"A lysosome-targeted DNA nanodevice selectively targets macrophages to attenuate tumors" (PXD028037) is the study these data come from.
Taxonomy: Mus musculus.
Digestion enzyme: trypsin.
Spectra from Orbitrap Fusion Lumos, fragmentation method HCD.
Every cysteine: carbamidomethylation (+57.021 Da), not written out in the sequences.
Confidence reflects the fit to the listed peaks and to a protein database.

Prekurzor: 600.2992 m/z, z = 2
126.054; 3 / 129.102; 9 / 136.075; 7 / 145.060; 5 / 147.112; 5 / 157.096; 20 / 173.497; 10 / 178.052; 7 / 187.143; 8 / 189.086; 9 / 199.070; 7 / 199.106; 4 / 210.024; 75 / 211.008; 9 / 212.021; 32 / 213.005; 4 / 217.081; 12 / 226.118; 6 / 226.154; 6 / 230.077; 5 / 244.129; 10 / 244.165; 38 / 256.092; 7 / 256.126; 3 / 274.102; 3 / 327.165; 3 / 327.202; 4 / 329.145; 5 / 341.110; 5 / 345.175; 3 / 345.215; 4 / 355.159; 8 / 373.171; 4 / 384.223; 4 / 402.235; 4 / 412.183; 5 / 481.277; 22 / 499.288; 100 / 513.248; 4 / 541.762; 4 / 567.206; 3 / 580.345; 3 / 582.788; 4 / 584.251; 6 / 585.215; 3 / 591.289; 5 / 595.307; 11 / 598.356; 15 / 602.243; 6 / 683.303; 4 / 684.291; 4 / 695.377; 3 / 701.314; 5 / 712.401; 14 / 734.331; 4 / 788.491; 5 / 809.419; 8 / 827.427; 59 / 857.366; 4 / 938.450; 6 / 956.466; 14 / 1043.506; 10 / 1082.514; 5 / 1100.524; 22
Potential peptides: {"VGSEN[Deamidated]NVPGTPK": "high"}
Monoisotopic mass: 1198.5830 Da
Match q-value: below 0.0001
Measured neutral mass: 1198.584 Da
Stretches of unproven order: none
Peak labels: a2 129.102 | int(GS) 145.060 | y1 147.112 | b2 157.096 | int(SE-28) 189.086 | int(SE-18) 199.070 | int(TP) 199.106 | int(SE) 217.081 | b3-18 226.118 | y2-18 226.154 | int(N[Deamidated]N) 230.077 | b3 244.129 | y2 244.165 | int(GSE-18) 256.092 | int(GSE) 274.102 | y3-18 327.202 | int(N[Deamidated]NV) 329.145 | a4 345.175 | y3 345.215 | b4-18 355.159 | b4 373.171 | y4-18 384.223 | y4 402.235 | y5-18 481.277 | y5 499.288 | y10-18(2+) 513.248 | y11-18(2+) 541.762 | y6-18 580.345 | b6-17 585.215 | precursor-18(2+) 591.289 | y6 598.356 | b6 602.243 | b7-18 683.303 | b7-17 684.291 | y7-17 695.377 | b7 701.314 | y7 712.401 | y8-18 809.419 | y8 827.427 | y9-18 938.450 | y9 956.466 | y10 1043.506 | y11-18 1082.514 | y11 1100.524